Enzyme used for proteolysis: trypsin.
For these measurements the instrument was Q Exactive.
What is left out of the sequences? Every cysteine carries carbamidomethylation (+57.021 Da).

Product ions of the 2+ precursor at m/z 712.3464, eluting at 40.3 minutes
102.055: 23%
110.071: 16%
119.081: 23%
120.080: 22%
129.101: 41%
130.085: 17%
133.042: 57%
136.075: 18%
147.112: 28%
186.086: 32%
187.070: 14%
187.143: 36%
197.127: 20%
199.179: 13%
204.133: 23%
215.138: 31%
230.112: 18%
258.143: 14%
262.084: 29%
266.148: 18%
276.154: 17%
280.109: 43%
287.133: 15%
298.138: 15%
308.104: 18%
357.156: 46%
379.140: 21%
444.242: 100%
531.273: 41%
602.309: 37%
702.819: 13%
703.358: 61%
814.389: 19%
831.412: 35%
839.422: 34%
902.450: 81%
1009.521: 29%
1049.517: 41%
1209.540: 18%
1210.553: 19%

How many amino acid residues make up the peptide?
The peptide has 13 residues.

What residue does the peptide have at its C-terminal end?
Residue: lysine (K).

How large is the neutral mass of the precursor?
1422.678 Da, the result of (m/z minus 1.00728) times 2.

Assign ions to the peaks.
- 444.242: y4
- 902.450: y9
- 703.358: y7
- 133.042: immonium C(cam)
- 357.156: b3-H2O
- 280.109: int(CF-CO)
- 531.273: y5
- 1049.517: y10
- 129.101: y1-H2O
- 602.309: y6
- 187.143: a2
- 831.412: y8
- 215.138: b2
- 262.084: int(TC)
- 147.112: y1
- 102.055: immonium E
- 120.080: immonium F
- 379.140: int(CFA)
- 197.127: b2-H2O
- 814.389: y8-NH3
- 1210.553: y11 isotope
- 1209.540: y11
- 308.104: int(CF)
- 230.112: int(QT)
- 130.085: y1-NH3
- 276.154: y2
- 298.138: int(PAE)
- 258.143: y2-H2O

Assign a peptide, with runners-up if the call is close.
ITCFAQTASPAEK
Estimated probability: 0.99